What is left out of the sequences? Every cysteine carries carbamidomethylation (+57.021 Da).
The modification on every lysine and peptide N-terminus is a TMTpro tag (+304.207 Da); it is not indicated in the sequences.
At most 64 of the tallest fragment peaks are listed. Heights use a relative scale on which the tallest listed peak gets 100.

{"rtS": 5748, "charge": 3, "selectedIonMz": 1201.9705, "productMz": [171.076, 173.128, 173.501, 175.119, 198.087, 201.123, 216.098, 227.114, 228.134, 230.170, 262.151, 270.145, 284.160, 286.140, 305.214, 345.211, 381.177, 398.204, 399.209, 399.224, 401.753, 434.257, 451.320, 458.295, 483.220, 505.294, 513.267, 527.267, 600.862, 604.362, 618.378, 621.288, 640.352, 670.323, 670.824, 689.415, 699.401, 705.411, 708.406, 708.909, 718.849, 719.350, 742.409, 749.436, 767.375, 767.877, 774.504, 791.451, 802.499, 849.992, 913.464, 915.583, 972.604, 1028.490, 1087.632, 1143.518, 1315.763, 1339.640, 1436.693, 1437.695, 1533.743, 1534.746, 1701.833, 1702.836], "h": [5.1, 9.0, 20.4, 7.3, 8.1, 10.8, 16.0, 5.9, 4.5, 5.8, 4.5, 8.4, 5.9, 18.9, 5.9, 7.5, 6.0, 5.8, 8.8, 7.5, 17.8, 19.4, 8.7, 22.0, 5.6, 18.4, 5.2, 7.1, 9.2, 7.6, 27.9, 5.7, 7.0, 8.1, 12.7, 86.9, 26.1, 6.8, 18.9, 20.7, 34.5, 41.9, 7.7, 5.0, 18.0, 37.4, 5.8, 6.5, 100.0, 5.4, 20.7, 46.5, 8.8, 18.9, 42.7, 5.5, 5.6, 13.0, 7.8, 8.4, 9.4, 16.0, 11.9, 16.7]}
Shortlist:
1) EALAIIGDINTVTVSTPAPPPVDDSWLQHSR, probability 0.99
Modifications: only the fixed ones
Calculated mass: 3602.8905 Da
Error: -0.2 ppm
Intensity explained: 72%
Bonds covered: 20 of 30
From protein: Dynamin-3 (Dnm3, Q08877)
Location: 737-767
Protein's organism: Rattus norvegicus
Observed mass: 3602.890 Da
Residues the ladder does not order: I9-T16, P17-A18, P21-V22, S25-W26
What each peak is:
175.119,y1
262.151,y2
399.209,y3
527.267,y4
640.352,y5
913.464,y7
1028.490,y8
1143.518,y9
1339.640,y11
670.323,y11++
1436.693,y12
718.849,y12++
1533.743,y13
767.375,y13++
1701.833,y15
434.257,b1
505.294,b2
618.378,b3
689.415,b4
802.499,b5
915.583,b6
972.604,b7
1087.632,b8
774.504,a5
173.128,internal TV-CO
198.087,internal NT-H2O
201.123,internal TV
216.098,internal NT
228.134,internal IN
270.145,internal TPA
286.140,internal IGD
399.224,internal IIGD
621.288,internal PPPVDD
305.214,cleaved tag
670.824,y11++ isotope
719.350,y12++ isotope
1437.695,y12 isotope
1534.746,y13 isotope
1702.836,y15 isotope

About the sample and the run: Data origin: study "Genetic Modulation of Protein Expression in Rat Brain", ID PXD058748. Species of origin: Rattus norvegicus. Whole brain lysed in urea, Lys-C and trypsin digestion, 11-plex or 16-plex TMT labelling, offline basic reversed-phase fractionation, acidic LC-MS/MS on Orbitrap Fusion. Sample conditions: material: whole brain. For digestion, trypsin was used. MS instrument: Orbitrap Fusion | fragmentation: HCD.